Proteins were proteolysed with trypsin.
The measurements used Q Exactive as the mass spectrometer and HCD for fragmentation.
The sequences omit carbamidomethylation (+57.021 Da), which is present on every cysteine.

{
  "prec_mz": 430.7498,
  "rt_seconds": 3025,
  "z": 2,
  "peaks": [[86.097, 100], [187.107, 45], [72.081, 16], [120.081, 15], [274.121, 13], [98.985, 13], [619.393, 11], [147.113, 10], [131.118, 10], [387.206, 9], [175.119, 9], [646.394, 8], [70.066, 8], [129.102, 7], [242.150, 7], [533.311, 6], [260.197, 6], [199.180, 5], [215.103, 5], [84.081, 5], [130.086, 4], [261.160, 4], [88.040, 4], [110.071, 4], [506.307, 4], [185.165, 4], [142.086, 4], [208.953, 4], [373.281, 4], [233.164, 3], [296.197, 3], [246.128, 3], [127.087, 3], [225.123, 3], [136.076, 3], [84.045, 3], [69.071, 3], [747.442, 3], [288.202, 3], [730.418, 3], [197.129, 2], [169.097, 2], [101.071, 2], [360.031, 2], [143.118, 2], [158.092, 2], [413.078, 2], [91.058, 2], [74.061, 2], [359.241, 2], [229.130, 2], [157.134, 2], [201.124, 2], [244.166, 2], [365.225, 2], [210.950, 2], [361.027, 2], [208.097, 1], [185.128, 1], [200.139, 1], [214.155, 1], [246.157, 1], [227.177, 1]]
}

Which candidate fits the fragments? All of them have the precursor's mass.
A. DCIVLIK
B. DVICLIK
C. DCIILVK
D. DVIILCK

B = DVICLIK.

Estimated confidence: 98%
Fragment assignments: 147.113 y1 +K, 260.197 y2 +I, 373.281 y3 +L, 533.311 y4 +C, 646.394 y5 +I, 215.103 b2 +DV, 129.102 y1-H2O, 130.086 y1-NH3, 88.040 a1, 187.107 a2, 199.180 int(LI-CO), 227.177 int(LI), 246.128 int(IC-CO), 274.121 int(IC), 387.206 int(ICL), 72.081 Imm-V, 84.081 Imm-K-NH3, 86.097 Imm-L/I